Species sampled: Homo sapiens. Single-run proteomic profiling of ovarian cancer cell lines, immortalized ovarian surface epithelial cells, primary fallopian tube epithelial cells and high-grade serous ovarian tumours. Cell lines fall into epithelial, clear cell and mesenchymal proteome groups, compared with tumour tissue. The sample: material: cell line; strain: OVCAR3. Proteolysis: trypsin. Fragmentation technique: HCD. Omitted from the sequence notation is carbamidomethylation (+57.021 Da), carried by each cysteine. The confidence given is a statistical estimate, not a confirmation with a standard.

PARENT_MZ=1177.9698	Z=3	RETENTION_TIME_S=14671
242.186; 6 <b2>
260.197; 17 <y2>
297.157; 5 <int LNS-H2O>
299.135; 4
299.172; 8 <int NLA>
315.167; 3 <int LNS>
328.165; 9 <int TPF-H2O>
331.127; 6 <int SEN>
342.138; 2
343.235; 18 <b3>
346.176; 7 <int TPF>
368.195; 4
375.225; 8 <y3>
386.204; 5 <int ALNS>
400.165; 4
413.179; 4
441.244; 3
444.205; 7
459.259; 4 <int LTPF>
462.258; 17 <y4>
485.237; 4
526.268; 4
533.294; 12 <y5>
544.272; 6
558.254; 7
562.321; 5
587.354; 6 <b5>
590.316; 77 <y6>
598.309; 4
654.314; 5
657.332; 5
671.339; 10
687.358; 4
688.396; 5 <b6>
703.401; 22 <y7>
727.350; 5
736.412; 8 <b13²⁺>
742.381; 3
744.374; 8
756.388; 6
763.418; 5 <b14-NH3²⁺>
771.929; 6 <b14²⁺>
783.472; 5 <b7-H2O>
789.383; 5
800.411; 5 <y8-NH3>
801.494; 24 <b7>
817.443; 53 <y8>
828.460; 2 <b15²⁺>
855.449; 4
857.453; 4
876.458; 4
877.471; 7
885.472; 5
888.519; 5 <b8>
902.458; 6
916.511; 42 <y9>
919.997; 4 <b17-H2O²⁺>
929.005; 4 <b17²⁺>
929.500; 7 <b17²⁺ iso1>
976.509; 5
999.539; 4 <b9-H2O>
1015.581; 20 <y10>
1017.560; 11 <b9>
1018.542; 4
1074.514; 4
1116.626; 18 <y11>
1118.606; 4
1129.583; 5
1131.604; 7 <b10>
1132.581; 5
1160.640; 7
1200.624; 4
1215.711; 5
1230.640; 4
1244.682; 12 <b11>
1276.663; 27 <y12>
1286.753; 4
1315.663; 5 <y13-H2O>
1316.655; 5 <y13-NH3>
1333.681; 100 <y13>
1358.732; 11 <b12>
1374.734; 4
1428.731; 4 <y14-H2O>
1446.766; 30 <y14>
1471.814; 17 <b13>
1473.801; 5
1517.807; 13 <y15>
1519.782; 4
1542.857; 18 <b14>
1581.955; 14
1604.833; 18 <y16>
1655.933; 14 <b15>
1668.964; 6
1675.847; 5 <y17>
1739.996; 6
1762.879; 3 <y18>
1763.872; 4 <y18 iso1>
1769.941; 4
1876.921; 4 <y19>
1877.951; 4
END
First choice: KLTPFTISENLNLALNSASAIGCTVVNIGASDLK (99%)
Modified residues: only the fixed ones | Elemental formula: C154H259N41O51S | Calculated monoisotopic mass: 3530.8654 Da | Mass error: +6.3 ppm | Taxon: Homo sapiens | Measured neutral mass: 3530.888 Da